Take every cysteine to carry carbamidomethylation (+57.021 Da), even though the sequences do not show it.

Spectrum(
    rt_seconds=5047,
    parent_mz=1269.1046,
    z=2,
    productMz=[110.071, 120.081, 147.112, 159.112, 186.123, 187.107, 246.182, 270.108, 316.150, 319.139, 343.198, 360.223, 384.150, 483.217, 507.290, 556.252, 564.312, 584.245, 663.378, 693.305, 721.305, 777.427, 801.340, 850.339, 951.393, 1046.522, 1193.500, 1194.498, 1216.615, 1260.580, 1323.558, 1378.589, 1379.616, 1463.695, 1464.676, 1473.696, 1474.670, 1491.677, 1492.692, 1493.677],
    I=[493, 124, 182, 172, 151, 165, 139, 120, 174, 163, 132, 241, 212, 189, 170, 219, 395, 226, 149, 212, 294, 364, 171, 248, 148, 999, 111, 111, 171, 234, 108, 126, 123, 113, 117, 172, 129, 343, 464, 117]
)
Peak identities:
mz,ion
110.071,imm(H)
120.081,imm(F)
147.112,y1
159.112,a2
187.107,b2
246.182,y2
270.108,int. PGD
316.150,b3
319.139,int. GFN
343.198,y3-NH3
360.223,y3
384.150,int. PGDN
483.217,int. PGDNV
507.290,y4
556.252,a5
564.312,y5
584.245,b5
663.378,y6
693.305,a6
721.305,b6
777.427,y7
850.339,b7
951.393,b8
1046.522,y10
1193.500,b10
1194.498,b10 isotope
1216.615,y12
1260.580,precursor-NH3^2+
1378.589,b12
1463.695,a13
1474.670,b13-NH3
1491.677,b13
1492.692,b13 isotope
Best candidate: SVEMHHETLEQGLPGDNVGFNVK, 0.99
Explained intensity: 89%
Bonds covered: 17 of 22
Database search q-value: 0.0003
Residues whose order the peaks leave open: S1-V2, M4-H5, L9-E10, P14-D16

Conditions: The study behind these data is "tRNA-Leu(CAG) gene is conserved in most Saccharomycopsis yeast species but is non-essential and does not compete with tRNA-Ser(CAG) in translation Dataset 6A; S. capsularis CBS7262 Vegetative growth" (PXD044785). This one is from Saccharomycopsis capsularis. Cells scraped from YPD agar; Preomics iST lysis, LysC/trypsin digestion, optional iST column fractionation; C18 nanoLC (60 min for fractions, 180 min for whole lysate) on Q Exactive, DDA top-12 HCD. Experimental condition: strain: CBS7262; material: cells; time: vegetative growth, 3 days; medium: YPD agar. The sample was digested using trypsin. Instrument: Q Exactive, HCD.